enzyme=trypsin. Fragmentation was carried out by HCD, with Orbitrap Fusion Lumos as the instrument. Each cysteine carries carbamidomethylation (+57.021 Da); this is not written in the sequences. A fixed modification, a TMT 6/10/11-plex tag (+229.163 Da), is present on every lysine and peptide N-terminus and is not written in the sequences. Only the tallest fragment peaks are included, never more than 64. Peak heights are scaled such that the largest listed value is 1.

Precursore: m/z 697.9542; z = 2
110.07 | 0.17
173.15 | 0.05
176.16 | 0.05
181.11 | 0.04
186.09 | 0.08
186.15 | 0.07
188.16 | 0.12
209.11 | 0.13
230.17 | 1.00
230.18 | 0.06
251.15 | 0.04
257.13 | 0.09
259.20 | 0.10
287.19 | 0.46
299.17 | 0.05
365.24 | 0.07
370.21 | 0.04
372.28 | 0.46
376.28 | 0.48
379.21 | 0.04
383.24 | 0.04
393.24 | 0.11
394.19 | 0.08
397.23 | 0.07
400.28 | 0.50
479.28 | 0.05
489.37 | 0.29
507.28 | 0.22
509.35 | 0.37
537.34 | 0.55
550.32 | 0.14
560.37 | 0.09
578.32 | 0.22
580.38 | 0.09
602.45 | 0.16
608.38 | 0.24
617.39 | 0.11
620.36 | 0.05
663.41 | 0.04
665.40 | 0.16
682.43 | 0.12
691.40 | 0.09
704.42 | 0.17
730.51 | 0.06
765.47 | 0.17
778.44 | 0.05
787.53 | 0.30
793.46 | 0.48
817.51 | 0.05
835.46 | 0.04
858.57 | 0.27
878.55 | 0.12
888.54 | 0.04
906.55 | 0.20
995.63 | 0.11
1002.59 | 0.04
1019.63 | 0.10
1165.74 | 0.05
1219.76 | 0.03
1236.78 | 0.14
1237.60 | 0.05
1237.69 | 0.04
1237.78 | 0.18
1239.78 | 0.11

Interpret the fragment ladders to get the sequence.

Given a precursor m/z of 697.9542 and a charge of 2+, the neutral mass equals 1393.894 Da.

Reading from the C-terminal end, the y series starts at water plus a proton (19.018):
y1 376.28: +357.26 = K(+229.16)
y2 489.37: +113.09 = L/I
y3 602.45: +113.08 = L/I
y4 730.51: +128.06 = Q
y5 787.53: +57.02 = G
y6 858.57: +71.04 = A
y7 995.63: +137.06 = H
Last y ion to MH+: 399.27 = possibly A + V, or G + L/I, after taking off the terminal +229.16

b ladder (N-terminus first), start = proton (1.007):
b1 287.19: +286.18 = G with the terminal +229.16
b2 400.28: +113.09 = L/I
b3 537.34: +137.06 = H
b4 608.38: +71.04 = A
b5 665.40: +57.02 = G
b6 793.46: +128.06 = Q
b7 906.55: +113.09 = L/I
b8 1019.63: +113.08 = L/I
What remains between the final b ion and the whole peptide (MH+, less water)? 357.26 = K(+229.16)

Matched to GLHAGQIIK, 1393.881 Da calc. The masses do not tell L from I, so that choice is not read from the ladders.

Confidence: firm
Fragment ions: 110.07 is Imm-H, 181.11 is internal HA-28, 186.09 is internal GQ, 209.11 is internal HA, 230.17 is tag ion, 251.15 is internal LH, 257.13 is internal AGQ, 259.20 is a1, 287.19 is b1, 299.17 is internal GQI, 370.21 is internal AGQI, 372.28 is a2, 376.28 is y1, 379.21 is internal LHAG, 394.19 is internal HAGQ, 397.23 is b6(2+), 400.28 is b2, 489.37 is y2, 509.35 is a3, 537.34 is b3, 580.38 is a4, 602.45 is y3, 608.38 is b4, 665.40 is b5, 730.51 is y4, 765.47 is a6, 787.53 is y5, 793.46 is b6, 858.57 is y6, 878.55 is a7, 888.54 is b7-18, 906.55 is b7, 995.63 is y7, 1019.63 is b8